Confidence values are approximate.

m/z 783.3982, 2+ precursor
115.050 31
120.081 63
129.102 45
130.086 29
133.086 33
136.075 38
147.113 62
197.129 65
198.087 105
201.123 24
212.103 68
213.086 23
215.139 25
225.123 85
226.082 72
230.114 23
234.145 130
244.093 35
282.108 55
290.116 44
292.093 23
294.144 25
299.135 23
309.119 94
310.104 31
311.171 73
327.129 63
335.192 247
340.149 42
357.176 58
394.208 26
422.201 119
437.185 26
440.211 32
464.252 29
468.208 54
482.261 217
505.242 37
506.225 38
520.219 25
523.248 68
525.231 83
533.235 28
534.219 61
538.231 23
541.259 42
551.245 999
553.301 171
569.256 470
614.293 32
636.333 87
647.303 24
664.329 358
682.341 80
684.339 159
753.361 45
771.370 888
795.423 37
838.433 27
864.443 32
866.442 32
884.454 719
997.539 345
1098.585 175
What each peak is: -
Best candidate: not identified

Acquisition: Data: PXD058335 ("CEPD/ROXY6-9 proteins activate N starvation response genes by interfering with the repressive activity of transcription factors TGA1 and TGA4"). Material from Arabidopsis thaliana was analysed. Sample details: strain: Col-0; material: root; treatment: biotin 150 µM, 1 h; extract: streptavidin pull-down of biotinylated proteins. The protease used was trypsin. The mass spectrometer used for acquisition was Q Exactive HF. Charge deconvolution was applied to those fragments whose charge was readable.